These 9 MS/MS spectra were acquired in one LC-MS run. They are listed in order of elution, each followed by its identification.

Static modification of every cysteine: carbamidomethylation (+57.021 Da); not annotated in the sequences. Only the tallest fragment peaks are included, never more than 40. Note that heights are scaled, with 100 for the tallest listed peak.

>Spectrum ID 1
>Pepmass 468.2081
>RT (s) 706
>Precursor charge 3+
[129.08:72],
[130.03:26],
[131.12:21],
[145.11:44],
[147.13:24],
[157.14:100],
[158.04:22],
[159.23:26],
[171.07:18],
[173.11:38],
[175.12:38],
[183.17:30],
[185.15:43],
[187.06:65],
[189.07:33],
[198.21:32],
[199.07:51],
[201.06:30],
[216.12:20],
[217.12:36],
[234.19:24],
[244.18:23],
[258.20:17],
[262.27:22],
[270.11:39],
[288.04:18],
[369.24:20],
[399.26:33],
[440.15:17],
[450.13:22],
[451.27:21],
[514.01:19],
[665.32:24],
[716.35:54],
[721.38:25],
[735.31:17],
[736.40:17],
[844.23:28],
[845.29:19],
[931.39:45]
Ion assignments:
* 157.14 = a2 or y1-H2O
* 175.12 = y1
* 185.15 = b2
* 244.18 = y2-H2O
* 262.27 = y2
* 399.26 = y3
* 716.35 = y6
* 844.23 = y8
* 845.29 = y8 isotope
* 931.39 = y9
Hits:
1. LADTASGASDDHSR [0.99]
Mods: none
Protein: Citrate transporter-like domain-containing protein (AB1Y20_013777, A0AB34IHE5)

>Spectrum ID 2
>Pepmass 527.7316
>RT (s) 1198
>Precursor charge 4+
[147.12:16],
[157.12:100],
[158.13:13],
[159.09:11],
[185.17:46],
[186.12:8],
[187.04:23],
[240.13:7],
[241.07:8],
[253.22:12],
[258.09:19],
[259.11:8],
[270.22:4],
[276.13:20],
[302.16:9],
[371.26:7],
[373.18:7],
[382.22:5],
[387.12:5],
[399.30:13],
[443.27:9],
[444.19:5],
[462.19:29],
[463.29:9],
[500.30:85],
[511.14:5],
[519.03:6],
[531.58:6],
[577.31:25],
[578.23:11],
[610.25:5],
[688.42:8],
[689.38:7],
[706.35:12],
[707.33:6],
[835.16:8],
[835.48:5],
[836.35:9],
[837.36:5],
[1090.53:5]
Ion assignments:
* 147.12 = y1
* 157.12 = a2
* 185.17 = b2
* 258.09 = y2-H2O
* 276.13 = y2
* 371.26 = b4
* 382.22 = b11³⁺
* 387.12 = y3-H2O
* 462.19 = y4
* 463.29 = y4 isotope
* 577.31 = y5
* 578.23 = y5 isotope
* 706.35 = y6
* 707.33 = y6 isotope
* 835.48 = y7
Hits:
1. ALADADKKEDSEEEDGEEK [0.99]
Mods: none
Protein: Histidine kinase/HSP90-like ATPase domain-containing protein (AB1Y20_016656, A0AB34ICA3)

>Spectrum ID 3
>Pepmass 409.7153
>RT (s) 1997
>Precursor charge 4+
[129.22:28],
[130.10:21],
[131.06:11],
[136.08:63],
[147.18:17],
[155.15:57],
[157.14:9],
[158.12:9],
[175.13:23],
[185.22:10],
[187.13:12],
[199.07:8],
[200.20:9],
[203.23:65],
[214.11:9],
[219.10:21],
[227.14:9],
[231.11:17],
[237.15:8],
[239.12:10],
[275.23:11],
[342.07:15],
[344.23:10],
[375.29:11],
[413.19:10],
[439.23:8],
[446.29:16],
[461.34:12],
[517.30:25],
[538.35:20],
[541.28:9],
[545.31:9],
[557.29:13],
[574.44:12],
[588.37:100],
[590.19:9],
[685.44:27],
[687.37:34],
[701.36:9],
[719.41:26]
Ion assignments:
* 136.08 = immonium Y
* 147.18 = y1
* 219.10 = a2
* 275.23 = y2
* 344.23 = y6²⁺
* 375.29 = a3
* 461.34 = y4
* 557.29 = b5
* 588.37 = b10²⁺
* 685.44 = b6
* 687.37 = y6
Hits:
1. FVRPGQYTPEDAKK [0.99]
Mods: none
Protein: Uncharacterized protein (AB1Y20_005443, A0AB34J4A7)

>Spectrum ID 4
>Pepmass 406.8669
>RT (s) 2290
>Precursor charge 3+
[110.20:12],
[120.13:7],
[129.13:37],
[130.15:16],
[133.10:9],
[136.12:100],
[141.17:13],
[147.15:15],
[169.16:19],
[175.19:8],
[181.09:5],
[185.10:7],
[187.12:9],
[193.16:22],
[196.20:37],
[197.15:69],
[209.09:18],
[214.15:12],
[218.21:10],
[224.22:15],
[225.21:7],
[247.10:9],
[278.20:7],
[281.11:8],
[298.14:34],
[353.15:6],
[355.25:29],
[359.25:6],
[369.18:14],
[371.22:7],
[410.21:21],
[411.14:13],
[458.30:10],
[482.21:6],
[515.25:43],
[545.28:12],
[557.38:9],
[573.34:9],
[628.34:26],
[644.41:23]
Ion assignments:
* 110.20 = immonium H
* 129.13 = y1-H2O
* 136.12 = immonium Y
* 147.15 = y1
* 214.15 = a2
* 218.21 = y2
* 224.22 = b2-H2O
* 355.25 = y3
* 371.22 = b3
* 410.21 = b4-H2O
* 515.25 = y4
* 573.34 = b5-H2O
* 628.34 = y5
Hits:
1. QIEGYLCHAK [0.99]
Mods: only the fixed ones
Protein: Pyruvate kinase (AB1Y20_000413, A0AB34K904)

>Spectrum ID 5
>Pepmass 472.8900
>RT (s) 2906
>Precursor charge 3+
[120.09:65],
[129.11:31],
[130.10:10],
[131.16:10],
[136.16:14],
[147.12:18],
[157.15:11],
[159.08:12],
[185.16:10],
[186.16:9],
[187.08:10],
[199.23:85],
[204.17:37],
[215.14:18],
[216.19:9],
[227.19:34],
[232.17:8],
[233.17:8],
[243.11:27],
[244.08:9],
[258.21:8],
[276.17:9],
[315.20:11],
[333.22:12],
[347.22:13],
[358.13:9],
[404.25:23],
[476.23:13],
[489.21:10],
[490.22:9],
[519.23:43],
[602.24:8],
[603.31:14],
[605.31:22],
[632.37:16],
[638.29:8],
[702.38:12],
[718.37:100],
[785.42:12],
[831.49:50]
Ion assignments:
* 120.09 = immonium F
* 129.11 = y1-H2O
* 136.16 = immonium Y
* 147.12 = y1
* 204.17 = y2
* 276.17 = b5²⁺
* 315.20 = y3-H2O
* 333.22 = y3
* 404.25 = y4
* 476.23 = b4-H2O
* 519.23 = y5
* 632.37 = y6
* 638.29 = b6
* 785.42 = b7
Hits:
1. SKYDGSFIDAEGK [0.99]
Mods: none
Protein: Glutamate synthase (AB1Y20_009797, A0AB34K6B4)

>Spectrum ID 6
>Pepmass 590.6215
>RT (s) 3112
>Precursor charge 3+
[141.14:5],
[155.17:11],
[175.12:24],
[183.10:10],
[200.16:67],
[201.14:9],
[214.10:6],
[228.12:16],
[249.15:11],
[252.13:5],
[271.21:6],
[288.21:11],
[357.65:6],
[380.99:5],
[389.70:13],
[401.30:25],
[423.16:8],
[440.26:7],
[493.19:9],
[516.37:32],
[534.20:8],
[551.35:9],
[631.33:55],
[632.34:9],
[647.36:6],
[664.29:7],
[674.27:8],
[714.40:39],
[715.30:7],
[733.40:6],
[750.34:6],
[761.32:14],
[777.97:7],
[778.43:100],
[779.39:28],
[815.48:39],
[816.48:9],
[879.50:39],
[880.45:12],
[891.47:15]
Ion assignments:
* 175.12 = y1
* 200.16 = a2
* 228.12 = b2
* 271.21 = y2-NH3
* 288.21 = y2
* 389.70 = b7²⁺ or y6²⁺
* 401.30 = y3
* 440.26 = y7²⁺
* 493.19 = b4
* 516.37 = y4
* 631.33 = y5
* 632.34 = y5 isotope
* 647.36 = b6-NH3
* 664.29 = b6
* 761.32 = y6-NH3 or b7-NH3
* 778.43 = y6
* 779.39 = y6 isotope
* 879.50 = y7
* 880.45 = y7 isotope
* 891.47 = b8
Hits:
1. NIQHNGNITM[+15.9949]DDIIR [0.99]
Mods: oxidation on M10
Protein: 60S ribosomal protein L12 (AB1Y20_010517, A0AB34IRQ7)

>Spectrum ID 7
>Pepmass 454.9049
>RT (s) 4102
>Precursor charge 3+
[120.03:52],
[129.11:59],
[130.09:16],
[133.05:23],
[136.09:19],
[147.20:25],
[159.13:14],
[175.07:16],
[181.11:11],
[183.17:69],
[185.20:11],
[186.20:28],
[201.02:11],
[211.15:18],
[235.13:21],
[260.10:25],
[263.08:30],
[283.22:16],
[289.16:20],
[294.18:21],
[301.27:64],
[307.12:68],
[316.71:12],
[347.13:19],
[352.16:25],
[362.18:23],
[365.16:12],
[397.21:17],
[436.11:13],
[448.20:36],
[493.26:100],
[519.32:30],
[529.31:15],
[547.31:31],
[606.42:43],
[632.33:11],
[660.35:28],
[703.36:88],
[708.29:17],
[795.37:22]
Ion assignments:
* 120.03 = immonium F
* 129.11 = y1-H2O
* 147.20 = y1
* 186.20 = b2
* 283.22 = b3-H2O
* 289.16 = y2-H2O
* 301.27 = b3
* 307.12 = y2
* 352.16 = y6²⁺
* 448.20 = b4
* 493.26 = y4
* 547.31 = b5
* 606.42 = y5
* 660.35 = b6
* 703.36 = y6
Hits:
1. GKDFVLPIGECK [0.99]
Mods: only the fixed ones
Protein: Pyruvate dehydrogenase E1 component subunit beta (AB1Y20_019886, A0AB34JWF9)

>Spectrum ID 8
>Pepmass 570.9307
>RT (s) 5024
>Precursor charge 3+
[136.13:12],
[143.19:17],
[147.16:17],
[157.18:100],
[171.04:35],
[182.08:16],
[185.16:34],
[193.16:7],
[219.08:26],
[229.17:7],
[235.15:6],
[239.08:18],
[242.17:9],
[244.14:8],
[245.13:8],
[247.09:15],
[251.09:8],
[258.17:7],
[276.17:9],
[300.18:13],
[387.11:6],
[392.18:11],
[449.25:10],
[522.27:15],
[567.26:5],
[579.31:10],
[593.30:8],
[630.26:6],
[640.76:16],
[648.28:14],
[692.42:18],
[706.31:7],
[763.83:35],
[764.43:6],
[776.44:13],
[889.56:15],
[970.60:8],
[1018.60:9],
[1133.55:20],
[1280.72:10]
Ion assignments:
* 147.16 = y1
* 157.18 = a2
* 185.16 = b2
* 258.17 = y2-H2O
* 276.17 = y2
* 300.18 = b3
* 387.11 = y3-H2O
* 567.26 = y9²⁺
* 630.26 = y5-H2O
* 640.76 = y10²⁺
* 648.28 = y5
* 706.31 = y11²⁺
* 763.83 = y12²⁺
* 776.44 = y6
* 889.56 = y7
* 1018.60 = y8
* 1133.55 = y9
* 1280.72 = y10
Hits:
1. ALDMFDEIQKDEEK [0.99]
Mods: none
Protein: Histidine kinase/HSP90-like ATPase domain-containing protein (AB1Y20_002618, A0AB34JB56)

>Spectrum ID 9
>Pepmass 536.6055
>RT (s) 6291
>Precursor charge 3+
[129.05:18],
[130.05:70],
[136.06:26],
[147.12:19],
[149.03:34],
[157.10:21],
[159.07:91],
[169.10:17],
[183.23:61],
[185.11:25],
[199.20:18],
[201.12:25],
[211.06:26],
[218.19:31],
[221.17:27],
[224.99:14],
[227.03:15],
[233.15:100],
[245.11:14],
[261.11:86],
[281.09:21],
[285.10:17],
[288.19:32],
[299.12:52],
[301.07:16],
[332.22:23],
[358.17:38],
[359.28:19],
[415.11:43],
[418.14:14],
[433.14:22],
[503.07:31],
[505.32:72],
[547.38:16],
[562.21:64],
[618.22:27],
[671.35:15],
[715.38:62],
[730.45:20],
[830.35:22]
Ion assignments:
* 129.05 = y1-H2O
* 136.06 = immonium Y
* 147.12 = y1
* 159.07 = immonium W
* 201.12 = y2-NH3
* 218.19 = y2
* 233.15 = a2
* 261.11 = b2
* 332.22 = b3
* 358.17 = y7²⁺
* 418.14 = y4
* 505.32 = y5
* 618.22 = y6
* 715.38 = y7
* 830.35 = y8
Hits:
1. FLAPYWDPISAEAK [0.99]
Mods: none
Protein: Protein kinase domain-containing protein (AB1Y20_011543, A0AB34IJG1)

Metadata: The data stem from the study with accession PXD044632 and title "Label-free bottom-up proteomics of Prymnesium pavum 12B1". In terms of species, the sample is from Prymnesium parvum. The peptides result from digestion with trypsin. Tandem mass spectra were obtained on Orbitrap Fusion by means of HCD fragmentation. MS2 resolution: low (0.5 m/z tolerance).